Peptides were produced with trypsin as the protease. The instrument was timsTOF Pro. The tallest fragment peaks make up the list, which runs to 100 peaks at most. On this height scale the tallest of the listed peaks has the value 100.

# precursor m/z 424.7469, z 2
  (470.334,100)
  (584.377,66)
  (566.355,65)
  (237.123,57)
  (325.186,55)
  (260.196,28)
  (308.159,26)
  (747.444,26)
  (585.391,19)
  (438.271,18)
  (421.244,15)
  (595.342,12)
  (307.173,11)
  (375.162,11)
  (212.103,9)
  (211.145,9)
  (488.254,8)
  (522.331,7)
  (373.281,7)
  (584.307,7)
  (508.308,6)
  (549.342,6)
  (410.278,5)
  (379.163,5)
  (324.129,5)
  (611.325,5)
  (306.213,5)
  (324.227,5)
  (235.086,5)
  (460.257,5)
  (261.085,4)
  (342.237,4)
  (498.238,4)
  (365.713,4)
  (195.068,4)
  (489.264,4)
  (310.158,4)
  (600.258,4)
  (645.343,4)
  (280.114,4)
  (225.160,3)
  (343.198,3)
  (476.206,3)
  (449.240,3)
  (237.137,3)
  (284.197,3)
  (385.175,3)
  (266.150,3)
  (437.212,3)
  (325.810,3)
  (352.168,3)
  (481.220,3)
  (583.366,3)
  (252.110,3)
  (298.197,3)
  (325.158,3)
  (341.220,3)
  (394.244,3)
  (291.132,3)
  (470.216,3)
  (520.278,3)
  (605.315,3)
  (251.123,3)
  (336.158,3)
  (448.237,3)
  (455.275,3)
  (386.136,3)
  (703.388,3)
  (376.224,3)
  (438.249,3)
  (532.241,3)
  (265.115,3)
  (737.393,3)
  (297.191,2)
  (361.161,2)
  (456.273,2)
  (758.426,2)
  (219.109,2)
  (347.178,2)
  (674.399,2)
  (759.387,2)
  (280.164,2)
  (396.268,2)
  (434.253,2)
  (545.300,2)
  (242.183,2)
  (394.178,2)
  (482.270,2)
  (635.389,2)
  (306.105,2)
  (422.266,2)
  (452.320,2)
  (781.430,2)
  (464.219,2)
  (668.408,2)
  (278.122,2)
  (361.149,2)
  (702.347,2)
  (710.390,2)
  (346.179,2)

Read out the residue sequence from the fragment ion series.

The precursor at m/z 424.7469, charge 2+, has a neutral mass of 847.479 Da.

y ladder (C-terminus first), start = water + proton (19.018):
y2 260.196: +241.178 = a gap, perhaps K + L/I
y3 373.281: +113.085 = L/I
y4 470.334: +97.053 = P
y5 584.377: +114.043 = N
y6 747.444: +163.067 = Y
The gap from the last y ion to the whole peptide (MH+) is 101.04, which corresponds to T

The b ions, taken from the N-terminus, build up from a proton (1.007):
b2 265.115: +264.108 = a gap, perhaps T + Y
b3 379.163: +114.048 = N
b4 476.206: +97.043 = P
Gap from the last b ion to MH+ - H2O: 354.27 = unidentified residues

The steps fix TYNPL<241.178>, where a mass stands for residues that they leave open. Leu and Ile weigh the same, so both are written L.

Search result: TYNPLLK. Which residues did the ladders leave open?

LK weighs 241.179, for the gap of 241.178.
Whole peptide: calculated 847.480 Da, measured 847.479.

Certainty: 0.95
Annotation: 237.123 a2+, 260.196 y2+, 265.115 b2+, 324.227 internal PLL, 325.186 internal NPL, 361.149 b3-H2O+, 365.713 y6-NH3++, 373.281 y3+, 379.163 b3+, 438.271 internal NPLL, 452.320 y4-H2O+, 470.334 y4+, 476.206 b4+, 488.254 internal YNPL, 584.377 y5+, 747.444 y6+